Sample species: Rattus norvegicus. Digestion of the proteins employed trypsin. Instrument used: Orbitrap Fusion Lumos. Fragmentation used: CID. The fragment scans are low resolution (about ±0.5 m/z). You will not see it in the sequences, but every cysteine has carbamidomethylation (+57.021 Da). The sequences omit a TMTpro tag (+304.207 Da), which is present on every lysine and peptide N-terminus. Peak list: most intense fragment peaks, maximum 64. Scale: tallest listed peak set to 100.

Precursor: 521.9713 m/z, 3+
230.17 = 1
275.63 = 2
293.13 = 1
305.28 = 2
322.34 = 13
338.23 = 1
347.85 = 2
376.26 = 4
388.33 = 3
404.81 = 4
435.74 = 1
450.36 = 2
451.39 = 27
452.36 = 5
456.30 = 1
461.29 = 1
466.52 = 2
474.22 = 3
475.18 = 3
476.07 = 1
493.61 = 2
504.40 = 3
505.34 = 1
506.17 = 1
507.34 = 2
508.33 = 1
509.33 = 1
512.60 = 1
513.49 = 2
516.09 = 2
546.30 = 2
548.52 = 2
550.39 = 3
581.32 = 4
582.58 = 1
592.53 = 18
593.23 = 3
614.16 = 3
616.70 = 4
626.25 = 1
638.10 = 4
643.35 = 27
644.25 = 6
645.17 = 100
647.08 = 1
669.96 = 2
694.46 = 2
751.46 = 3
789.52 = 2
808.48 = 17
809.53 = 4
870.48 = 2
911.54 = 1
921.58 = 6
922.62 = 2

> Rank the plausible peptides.
  LYLGGLPAHYR (99%)

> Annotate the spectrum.
y5++ 322.34, b5++ 404.81, y3 475.18, y3 M+1 476.07, b2 581.32, y5 643.35, y5 M+1 644.25, b4 751.46, b5 808.48, b5 M+1 809.53, y8 870.48, b6 921.58, b6 M+1 922.62

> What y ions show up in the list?
y3, y5 and y8.

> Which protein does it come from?
Basement membrane-specific heparan sulfate proteoglycan core protein (Lama1, D4A409), residues 2844 to 2854 (shared; other genes: 1).

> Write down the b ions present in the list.
b2, b4, b5 and b6.

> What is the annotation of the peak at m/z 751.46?
The identity of the m/z 751.46 peak is b4: the first 4 residues (LYLG), charge 1+.